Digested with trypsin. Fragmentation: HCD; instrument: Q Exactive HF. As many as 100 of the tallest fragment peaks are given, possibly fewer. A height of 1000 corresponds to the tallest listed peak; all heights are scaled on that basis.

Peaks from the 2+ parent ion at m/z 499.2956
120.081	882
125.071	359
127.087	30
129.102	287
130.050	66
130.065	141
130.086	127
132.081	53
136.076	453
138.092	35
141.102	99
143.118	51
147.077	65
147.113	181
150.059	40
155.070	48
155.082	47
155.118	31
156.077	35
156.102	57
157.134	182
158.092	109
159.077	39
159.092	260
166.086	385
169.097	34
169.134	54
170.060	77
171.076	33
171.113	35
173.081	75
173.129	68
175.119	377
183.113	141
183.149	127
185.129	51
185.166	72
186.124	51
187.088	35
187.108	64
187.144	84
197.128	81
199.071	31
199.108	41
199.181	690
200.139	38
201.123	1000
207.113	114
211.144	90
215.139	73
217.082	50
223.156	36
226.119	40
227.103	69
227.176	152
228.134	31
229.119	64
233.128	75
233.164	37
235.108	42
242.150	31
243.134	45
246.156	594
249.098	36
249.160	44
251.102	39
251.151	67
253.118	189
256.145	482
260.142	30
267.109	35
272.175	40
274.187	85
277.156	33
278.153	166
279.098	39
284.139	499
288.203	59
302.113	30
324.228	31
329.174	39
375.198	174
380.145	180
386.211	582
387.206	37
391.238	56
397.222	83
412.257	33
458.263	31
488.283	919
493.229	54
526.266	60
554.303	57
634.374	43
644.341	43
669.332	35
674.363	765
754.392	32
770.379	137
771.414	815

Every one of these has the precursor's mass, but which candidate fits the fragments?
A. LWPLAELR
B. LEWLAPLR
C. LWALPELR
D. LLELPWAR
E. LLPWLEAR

E, that is, LLPWLEAR.

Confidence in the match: very strong
Labelled peaks: 175.12 is y1, 246.16 is y2, 375.20 is y3, 488.28 is y4, 674.36 is y5, 771.41 is y6, 386.21 is y6(2+), 227.18 is b2, 324.23 is b3, 158.09 is y1-17, 329.17 is y5-17(2+), 754.39 is y6-17, 199.18 is a2, 397.22 is LPW internal, 526.27 is PWLE internal, 159.09 is immonium W